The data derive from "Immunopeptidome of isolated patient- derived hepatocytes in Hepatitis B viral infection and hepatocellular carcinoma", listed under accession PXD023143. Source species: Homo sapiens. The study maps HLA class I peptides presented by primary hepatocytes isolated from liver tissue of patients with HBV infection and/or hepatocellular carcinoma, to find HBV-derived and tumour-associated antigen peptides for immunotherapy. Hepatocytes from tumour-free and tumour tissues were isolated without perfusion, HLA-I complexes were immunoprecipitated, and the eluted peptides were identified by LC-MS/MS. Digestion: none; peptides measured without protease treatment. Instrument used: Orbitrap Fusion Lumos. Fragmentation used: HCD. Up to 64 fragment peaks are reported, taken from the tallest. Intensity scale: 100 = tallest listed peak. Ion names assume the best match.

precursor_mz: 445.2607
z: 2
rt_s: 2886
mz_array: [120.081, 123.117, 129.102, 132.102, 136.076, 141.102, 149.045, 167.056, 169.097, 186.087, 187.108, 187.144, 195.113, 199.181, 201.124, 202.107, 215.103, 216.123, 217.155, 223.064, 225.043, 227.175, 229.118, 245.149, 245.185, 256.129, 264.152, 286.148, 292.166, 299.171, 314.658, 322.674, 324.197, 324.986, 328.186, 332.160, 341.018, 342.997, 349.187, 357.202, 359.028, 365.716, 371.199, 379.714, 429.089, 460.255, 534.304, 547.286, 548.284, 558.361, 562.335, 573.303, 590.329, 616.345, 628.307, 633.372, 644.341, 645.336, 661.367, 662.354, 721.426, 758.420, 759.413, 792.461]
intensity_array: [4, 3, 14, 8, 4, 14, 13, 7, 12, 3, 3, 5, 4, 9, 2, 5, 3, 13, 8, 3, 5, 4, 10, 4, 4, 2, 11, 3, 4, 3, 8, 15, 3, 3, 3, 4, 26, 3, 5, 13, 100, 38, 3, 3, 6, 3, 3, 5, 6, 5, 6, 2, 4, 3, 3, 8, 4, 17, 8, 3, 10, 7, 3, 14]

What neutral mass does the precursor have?
Applying (m/z − 1.00728) × 2 yields 888.507 Da.

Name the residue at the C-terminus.
The residue is leucine or isoleucine (L/I).

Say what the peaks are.
645.336,b6
141.102,a2
792.461,y7
169.097,b2
721.426,y6
314.658,b6-NH3^2+
132.102,y1
758.420,b7
558.361,y5
349.187,int(YKG)
245.185,y2
136.076,Y immonium
332.160,b3
227.175,y2-H2O
379.714,b7^2+
460.255,b4
299.171,int(GQI)
628.307,b6-NH3
371.199,b7-NH3^2+

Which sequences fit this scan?
PAYKGQIL (prob. 99%)

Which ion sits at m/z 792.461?
The peak at m/z 792.461 is the ion y7, which here means the last 7 residues (AYKGQIL), charge 1+.

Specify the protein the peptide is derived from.
Carbamoyl-phosphate synthase [ammonia], mitochondrial (CPS1, P31327), residues 87 to 94.